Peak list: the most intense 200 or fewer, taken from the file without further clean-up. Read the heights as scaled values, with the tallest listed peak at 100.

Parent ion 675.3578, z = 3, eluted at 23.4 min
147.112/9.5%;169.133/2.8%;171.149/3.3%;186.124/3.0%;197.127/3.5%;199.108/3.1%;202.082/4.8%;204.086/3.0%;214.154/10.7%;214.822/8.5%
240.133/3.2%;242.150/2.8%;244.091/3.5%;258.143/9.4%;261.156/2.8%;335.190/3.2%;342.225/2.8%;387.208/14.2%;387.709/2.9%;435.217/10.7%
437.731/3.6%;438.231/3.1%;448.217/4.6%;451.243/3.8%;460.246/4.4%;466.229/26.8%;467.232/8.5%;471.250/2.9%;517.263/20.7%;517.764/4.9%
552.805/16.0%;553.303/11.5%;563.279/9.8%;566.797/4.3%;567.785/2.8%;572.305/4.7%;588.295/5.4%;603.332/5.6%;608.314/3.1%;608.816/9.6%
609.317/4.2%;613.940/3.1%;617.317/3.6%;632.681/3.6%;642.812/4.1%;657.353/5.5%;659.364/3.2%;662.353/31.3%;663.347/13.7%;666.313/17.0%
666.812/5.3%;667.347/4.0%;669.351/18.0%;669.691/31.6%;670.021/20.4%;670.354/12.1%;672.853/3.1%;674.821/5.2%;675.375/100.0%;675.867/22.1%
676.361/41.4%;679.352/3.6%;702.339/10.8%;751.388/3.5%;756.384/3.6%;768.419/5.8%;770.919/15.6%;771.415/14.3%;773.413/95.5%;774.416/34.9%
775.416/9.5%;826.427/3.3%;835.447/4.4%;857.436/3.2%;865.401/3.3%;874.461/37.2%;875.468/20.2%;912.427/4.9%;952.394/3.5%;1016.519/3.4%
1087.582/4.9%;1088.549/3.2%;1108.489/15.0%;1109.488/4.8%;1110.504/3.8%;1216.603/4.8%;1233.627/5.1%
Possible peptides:
1. EPKEPVKENVTPLQSSNK 0.98
Modified residues: none | Precursor error: -3.5 ppm | Bonds covered: 11 of 17 | Observed mass: 2023.052 Da
Explained peaks: 147.11 is y1, 169.13 is PV-CO internal, 197.13 is PV internal, 199.11 is a2, 202.08 is SN internal, 214.15 is LQ-CO internal, 240.13 is KE-H2O internal, 242.15 is LQ internal, 244.09 is EN internal, 258.14 is KE internal, 261.16 is y2, 387.21 is y7(2+), 387.71 is y7(2+) isotope, 435.22 is y4, 437.73 is y8(2+), 438.23 is y8(2+) isotope, 460.25 is b8-H2O(2+), 466.23 is b4-H2O, 467.23 is b4-H2O isotope, 517.26 is b9-H2O(2+), 517.76 is b9-H2O(2+) isotope, 563.28 is y5, 566.80 is b10-H2O(2+), 608.82 is y11(2+), 609.32 is y11(2+) isotope, 617.32 is b11-H2O(2+), 662.35 is b6-H2O, 663.35 is b6-NH3, 669.35 is prec-H2O(3+), 669.69 is prec-NH3(3+), 670.02 is prec-NH3(3+) isotope, 670.35 is prec-NH3(3+) 2nd isotope, 672.85 is y12(2+), 756.38 is y7-NH3, 770.92 is y14(2+), 771.42 is y14(2+) isotope, 773.41 is y7, 774.42 is y7 isotope, 775.42 is y7 2nd isotope, 826.43 is y15-H2O(2+), 835.45 is y15(2+), 857.44 is y8-NH3, 874.46 is y8, 875.47 is y8 isotope, 1087.58 is y10, 1216.60 is y11, 1233.63 is b11-H2O

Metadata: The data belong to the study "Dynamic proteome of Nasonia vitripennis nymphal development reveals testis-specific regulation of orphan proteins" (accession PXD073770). Species: Nasonia vitripennis. Protein cleavage by trypsin. MS used: Q Exactive HF.